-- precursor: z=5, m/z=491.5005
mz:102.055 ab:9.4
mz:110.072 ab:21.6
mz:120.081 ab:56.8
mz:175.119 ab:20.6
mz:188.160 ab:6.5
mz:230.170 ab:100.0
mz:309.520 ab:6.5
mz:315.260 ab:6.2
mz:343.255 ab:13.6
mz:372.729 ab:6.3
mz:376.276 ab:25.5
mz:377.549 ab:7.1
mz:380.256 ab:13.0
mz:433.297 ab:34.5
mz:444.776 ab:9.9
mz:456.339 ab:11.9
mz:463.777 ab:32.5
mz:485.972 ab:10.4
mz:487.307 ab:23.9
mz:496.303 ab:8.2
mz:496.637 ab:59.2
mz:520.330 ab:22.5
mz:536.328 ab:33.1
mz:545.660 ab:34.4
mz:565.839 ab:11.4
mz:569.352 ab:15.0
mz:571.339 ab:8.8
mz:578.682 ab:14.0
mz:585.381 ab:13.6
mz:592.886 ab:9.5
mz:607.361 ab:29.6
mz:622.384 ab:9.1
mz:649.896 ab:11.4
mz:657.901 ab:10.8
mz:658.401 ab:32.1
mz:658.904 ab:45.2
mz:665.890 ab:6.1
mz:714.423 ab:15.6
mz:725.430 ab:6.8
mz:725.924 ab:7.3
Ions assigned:
* 230.170 = cleaved tag
* 496.637 = b7+++
* 120.081 = F immonium
* 433.297 = y2
* 545.660 = b8+++
* 463.777 = b4++
* 607.361 = y4
* 376.276 = y1
* 520.330 = y3
* 110.072 = H immonium
* 578.682 = b9+++
* 377.549 = b6+++
* 309.520 = b4+++
Proposed peptides:
1. [TMT6plex]-HK[TMT6plex]SDFGK[TMT6plex]FVLSSGK[TMT6plex] | 99%
Modifications: a TMT 6/10/11-plex tag on the N-terminus, a TMT 6/10/11-plex tag on K2, a TMT 6/10/11-plex tag on K7 and a TMT 6/10/11-plex tag on K14 | Elemental formula: C102[13C]16H189N23[15N]4O28 | Mass error: +1.9 ppm | Share of listed intensity explained: 54% | Bonds covered: 9 of 13 | Protein's organism: Mus musculus | Neutral mass: 2452.466 Da

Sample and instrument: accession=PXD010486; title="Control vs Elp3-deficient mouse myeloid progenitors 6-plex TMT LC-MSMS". The sample analysed here came from Mus musculus. FACS-sorted Lin- Sca1- Kit+ cells; RIPA lysis, methanol-chloroform precipitation, TCEP/iodoacetamide, trypsin; TMT 6-plex labelling, offline C18 reversed-phase fractionation into 10 pools; nanoLC C18, Q Exactive Plus, top-20 DDA HCD. Recorded for this sample: material: bone marrow myeloid progenitor cells (Lineage- Sca1- Kit+); genotypes mixed: control (Elp3 floxed) and Elp3-deficient (Elp3 floxed vav-iCre), 3 each. Digestion of the proteins employed trypsin.